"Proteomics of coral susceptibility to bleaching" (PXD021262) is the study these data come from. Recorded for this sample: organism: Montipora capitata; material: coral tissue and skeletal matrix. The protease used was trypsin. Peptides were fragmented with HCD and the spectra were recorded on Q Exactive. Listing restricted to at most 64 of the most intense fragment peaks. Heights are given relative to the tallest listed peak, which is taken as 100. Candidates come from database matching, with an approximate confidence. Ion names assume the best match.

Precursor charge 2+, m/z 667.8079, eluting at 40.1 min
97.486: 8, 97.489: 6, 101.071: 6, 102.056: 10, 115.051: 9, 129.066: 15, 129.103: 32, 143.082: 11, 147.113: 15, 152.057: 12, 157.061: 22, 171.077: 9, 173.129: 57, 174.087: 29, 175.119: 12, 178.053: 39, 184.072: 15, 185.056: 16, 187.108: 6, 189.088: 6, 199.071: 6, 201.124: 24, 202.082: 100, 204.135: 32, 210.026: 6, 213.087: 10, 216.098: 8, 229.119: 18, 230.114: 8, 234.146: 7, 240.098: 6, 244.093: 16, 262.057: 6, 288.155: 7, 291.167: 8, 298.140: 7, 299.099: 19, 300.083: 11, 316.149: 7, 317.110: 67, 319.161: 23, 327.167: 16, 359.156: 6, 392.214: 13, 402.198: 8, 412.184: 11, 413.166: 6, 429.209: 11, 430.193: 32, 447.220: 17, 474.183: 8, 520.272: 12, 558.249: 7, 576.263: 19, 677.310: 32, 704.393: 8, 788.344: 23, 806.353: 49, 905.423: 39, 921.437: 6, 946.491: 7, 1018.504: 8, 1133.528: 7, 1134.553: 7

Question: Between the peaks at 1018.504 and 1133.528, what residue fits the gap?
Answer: The gap comes to 115.024. The residue that fits is aspartate (D), residue mass 115.027.

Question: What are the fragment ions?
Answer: 101.071: imm Q | 102.056: imm E | 129.103: y1-H2O | 147.113: y1 | 174.087: a2 | 184.072: b2-H2O | 185.056: b2-NH3 | 187.108: y2-NH3 | 201.124: int(DL-CO) | 202.082: b2 | 204.135: y2 | 216.098: int(QD-CO) | 229.119: int(DL) | 244.093: int(QD) | 298.140: int(SDL-H2O) | 299.099: b3-H2O | 300.083: b3-NH3 | 316.149: int(SDL) | 317.110: b3 | 319.161: y3 | 359.156: int(TEQ) | 402.198: a4 | 412.184: b4-H2O | 413.166: b4-NH3 | 429.209: y4-H2O | 430.193: b4 | 447.220: y4 | 474.183: int(TEQD) | 558.249: y5-H2O | 576.263: y5 | 677.310: y6 | 788.344: y7-H2O | 806.353: y7 | 905.423: y8 | 1018.504: y9 | 1133.528: y10

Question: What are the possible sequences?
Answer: NSDLVETEQDGK (almost certain, 99%)

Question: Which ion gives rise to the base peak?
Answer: m/z 202.082 represents b2, namely the first 2 residues (NS), charge 1+.

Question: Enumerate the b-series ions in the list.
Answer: b2, b3 and b4.